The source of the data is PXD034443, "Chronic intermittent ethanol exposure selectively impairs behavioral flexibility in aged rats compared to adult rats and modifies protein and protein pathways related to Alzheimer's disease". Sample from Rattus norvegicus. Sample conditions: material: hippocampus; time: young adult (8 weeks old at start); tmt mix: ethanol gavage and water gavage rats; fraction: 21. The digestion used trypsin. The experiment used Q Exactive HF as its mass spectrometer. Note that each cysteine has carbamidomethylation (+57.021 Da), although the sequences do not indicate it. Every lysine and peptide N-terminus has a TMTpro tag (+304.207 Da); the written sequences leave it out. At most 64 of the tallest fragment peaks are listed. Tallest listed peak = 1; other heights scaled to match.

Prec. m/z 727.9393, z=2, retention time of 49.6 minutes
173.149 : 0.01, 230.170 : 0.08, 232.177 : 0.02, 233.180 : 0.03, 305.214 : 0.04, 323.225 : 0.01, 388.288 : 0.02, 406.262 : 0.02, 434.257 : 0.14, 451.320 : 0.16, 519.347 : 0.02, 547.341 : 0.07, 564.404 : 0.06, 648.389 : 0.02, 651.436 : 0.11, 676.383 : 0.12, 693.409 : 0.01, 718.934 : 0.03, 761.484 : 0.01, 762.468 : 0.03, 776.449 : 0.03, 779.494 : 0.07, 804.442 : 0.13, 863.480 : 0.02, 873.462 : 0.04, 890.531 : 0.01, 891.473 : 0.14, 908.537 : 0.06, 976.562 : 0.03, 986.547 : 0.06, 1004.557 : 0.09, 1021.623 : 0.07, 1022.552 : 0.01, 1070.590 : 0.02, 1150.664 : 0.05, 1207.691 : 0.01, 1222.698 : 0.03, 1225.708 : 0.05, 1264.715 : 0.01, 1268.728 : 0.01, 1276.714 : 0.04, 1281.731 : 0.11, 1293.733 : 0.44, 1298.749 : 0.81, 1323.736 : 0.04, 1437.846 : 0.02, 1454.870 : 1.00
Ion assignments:
cleaved tag: 305.214
a1: 406.262
b1: 434.257
y1: 451.320
a2: 519.347
b2: 547.341
y2: 564.404
a3: 648.389
y3: 651.436
b3: 676.383
precursor-H2O++: 718.934
y4-H2O: 761.484
y4-NH3: 762.468
a4: 776.449
y4: 779.494
b4: 804.442
a5: 863.480
b5-H2O: 873.462
y5-H2O: 890.531
b5: 891.473
y5: 908.537
a6: 976.562
b6-H2O: 986.547
b6: 1004.557
y6: 1021.623
precursor: 1454.870
Proposed sequence: ELEQSIK (0.99)
Mods: only the fixed ones | Calculated monoisotopic mass: 1453.8637 Da | Intensity explained: 58% | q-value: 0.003 | Observed mass: 1453.864 Da